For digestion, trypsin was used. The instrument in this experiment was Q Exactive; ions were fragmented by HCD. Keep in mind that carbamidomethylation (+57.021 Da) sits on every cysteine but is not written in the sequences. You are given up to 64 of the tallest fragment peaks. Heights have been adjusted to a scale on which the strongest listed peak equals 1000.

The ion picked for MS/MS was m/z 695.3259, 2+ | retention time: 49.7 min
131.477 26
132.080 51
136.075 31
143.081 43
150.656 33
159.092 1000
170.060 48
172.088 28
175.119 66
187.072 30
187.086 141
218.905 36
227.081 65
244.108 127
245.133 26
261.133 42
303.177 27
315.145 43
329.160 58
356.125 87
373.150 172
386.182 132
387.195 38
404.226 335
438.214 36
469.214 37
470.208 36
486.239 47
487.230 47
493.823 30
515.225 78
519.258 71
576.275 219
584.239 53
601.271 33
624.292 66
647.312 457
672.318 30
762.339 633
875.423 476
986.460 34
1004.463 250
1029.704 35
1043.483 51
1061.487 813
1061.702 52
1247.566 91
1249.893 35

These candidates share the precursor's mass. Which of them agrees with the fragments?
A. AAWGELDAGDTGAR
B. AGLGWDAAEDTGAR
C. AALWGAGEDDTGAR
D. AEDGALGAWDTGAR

A
Count the b and y ions that match: 17 for A, 4 for B, 7 for C and 4 for D.

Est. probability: 99%
Peak labels: 175.119 y1; 303.177 y3; 404.226 y4; 519.258 y5; 576.275 y6; 647.312 y7; 762.339 y8; 875.423 y9; 438.214 y9^2; 1004.463 y10; 1061.487 y11; 1247.566 y12; 624.292 y12^2; 143.081 b2; 329.160 b3; 386.182 b4; 515.225 b5; 387.195 y4-NH3; 986.460 y10-H2O; 1043.483 y11-H2O; 487.230 a5; 187.072 internal-GE; 244.108 internal-WG; 315.145 internal-AWG; 373.150 internal-WGE; 486.239 internal-WGEL; 159.092 imm. W